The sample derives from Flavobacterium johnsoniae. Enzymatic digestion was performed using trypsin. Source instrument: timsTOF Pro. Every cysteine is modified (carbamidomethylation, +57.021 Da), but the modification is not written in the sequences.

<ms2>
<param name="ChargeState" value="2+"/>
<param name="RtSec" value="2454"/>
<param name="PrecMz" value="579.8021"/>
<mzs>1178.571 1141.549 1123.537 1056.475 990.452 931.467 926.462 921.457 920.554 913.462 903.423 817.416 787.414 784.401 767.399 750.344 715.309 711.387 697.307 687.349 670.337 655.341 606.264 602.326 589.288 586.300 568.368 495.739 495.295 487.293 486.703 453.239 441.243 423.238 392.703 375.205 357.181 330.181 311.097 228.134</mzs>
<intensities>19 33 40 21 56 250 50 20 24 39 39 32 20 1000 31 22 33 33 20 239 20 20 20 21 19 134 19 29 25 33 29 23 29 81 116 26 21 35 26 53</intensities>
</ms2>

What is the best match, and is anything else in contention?
#1 LNFPTYTFR, probability 99%

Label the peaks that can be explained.
y3	423.238
y4	586.300
y5	687.349
y6	784.401
y6++	392.703
y7	931.467
b2	228.134
b3	375.205
y7-H2O	913.462

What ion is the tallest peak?
m/z 784.401 = y6; the last 6 residues (PTYTFR), charge 1+.

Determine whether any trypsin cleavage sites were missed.
There are none.